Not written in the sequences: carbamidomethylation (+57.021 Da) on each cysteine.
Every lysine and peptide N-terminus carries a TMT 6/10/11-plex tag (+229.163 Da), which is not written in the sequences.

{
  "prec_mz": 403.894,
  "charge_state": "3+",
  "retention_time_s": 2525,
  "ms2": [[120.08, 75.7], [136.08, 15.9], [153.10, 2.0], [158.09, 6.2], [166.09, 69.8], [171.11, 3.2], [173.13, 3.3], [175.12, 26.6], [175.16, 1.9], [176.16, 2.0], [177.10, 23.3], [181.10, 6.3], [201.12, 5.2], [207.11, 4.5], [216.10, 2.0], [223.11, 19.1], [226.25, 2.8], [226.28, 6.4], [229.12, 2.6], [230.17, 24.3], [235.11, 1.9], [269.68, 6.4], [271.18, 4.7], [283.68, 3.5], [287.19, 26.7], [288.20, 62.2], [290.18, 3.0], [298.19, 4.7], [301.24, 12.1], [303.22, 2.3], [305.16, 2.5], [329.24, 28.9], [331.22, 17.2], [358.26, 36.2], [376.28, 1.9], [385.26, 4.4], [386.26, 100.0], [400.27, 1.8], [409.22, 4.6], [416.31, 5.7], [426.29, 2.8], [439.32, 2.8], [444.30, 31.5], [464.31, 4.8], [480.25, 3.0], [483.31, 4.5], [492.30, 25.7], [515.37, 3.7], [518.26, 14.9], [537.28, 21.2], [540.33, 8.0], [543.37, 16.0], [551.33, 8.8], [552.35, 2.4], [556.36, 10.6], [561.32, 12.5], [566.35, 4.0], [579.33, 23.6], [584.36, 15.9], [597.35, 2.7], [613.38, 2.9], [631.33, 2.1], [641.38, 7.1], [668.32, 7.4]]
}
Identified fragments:
175.12	y1
288.20	y2
518.26	y4
329.24	b1
492.30	b2
579.33	b3
158.09	y1-NH3
271.18	y2-NH3
561.32	b3-H2O
301.24	a1
464.31	a2
551.33	a3
136.08	imm. Y
230.17	cleaved tag
Proposed sequence: VYSLDDIR
Confidence in the match: 0.98
PTMs: only the fixed ones; Elemental formula: C51[13C]4H89N12[15N]O17; Calculated monoisotopic mass: 1208.6604 Da; Intensity explained: 31%; Bonds covered: 6 of 7; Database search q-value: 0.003; From protein: DNA replication licensing factor MCM6 (MCM6, Q14566); Location: 566-573; Organism: Homo sapiens; Precursor neutral mass: 1208.660 Da

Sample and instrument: The sample was sourced from Homo sapiens. Recorded for this sample: strain: SaOS-2; material: osteosarcoma cells; tmt mix: MST4 overexpression and empty vector control, three replicates each. Enzyme: trypsin. Fragment spectra were generated by HCD and measured on Orbitrap Fusion.